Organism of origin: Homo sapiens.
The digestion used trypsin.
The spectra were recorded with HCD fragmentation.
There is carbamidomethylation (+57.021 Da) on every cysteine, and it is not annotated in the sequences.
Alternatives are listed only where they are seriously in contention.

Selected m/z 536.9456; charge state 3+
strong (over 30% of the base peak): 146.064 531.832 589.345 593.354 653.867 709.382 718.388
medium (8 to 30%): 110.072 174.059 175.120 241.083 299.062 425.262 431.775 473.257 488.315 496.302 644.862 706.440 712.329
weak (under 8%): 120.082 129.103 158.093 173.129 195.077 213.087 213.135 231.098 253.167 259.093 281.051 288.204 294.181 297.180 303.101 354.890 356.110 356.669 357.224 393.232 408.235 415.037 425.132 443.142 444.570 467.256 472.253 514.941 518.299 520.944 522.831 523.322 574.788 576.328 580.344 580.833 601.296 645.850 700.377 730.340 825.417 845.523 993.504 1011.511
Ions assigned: y(1) (175.120); y(2) (288.204); y(3) (425.262); y(3) 2+ (213.135); y(4) (496.302); y(5) (593.354); y(5) 2+ (297.180); y(6) (706.440); y(7) 2+ (431.775); y(8) 2+ (488.315); y(9) 2+ (531.832); y(10) 2+ (589.345); y(10) 3+ (393.232); y(11) 2+ (653.867); y(12) 2+ (718.388); b(1) (174.059); b(2) (303.101); y(1)-NH3 (158.093); y(3)-NH3 (408.235); y(5)-NH3 (576.328); y(9)-H2O 2+ (522.831); y(9)-NH3 2+ (523.322); y(10)-H2O 2+ (580.344); y(10)-NH3 2+ (580.833); y(11)-H2O 2+ (644.862); y(12)-H2O 2+ (709.382); a(1) (146.064); internal EE-CO (231.098); internal EE-H2O (241.083); internal EE (259.093); internal SIR (357.224); internal DSIR (472.253); imm. H (110.072)
Top hit: [+42.0106]-MEEDSIRLPAHLR [almost certain, 99%]
Elemental formula: C68H113N21O22S
Precursor error: +3.7 ppm
Intensity explained: 82%
Bonds covered: 12 of 12
Protein: Transcription factor ETV6 (ETV6, P41212)
Precursor neutral mass: 1607.815 Da
Stretches of unproven order: none